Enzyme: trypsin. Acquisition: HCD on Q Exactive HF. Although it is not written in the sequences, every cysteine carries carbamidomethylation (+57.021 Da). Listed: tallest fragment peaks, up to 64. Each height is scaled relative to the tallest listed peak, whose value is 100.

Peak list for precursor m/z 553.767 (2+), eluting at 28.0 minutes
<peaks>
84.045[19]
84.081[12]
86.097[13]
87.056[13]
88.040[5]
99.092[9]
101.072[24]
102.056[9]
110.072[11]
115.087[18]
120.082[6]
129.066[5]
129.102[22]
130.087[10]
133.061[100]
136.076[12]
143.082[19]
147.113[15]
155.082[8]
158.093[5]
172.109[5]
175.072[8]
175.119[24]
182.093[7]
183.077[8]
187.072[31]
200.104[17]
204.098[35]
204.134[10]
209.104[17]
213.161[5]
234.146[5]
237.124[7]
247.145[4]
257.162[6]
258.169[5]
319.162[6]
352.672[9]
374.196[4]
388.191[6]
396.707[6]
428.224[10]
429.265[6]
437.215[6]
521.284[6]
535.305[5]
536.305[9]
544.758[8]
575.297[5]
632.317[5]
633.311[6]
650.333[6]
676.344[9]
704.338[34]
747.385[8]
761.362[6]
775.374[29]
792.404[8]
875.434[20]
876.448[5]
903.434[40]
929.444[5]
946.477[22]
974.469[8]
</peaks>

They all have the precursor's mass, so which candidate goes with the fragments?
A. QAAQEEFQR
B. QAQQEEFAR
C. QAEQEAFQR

C, namely QAEQEAFQR. b and y ions with a match: 2 for A, 2 for B and 4 for C.

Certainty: 0.99
Assigned peaks:
y1: 175.119
y4: 521.284
y5: 650.333
b2: 200.104
y1-NH3: 158.093
y5-H2O: 632.317
y5-NH3: 633.311
y6-NH3: 761.362
b2-H2O: 182.093
b2-NH3: 183.077
a1: 101.072
a2: 172.109
parent-H2O 2+: 544.758
immonium E-H2O: 84.045
immonium E: 102.056
immonium F: 120.082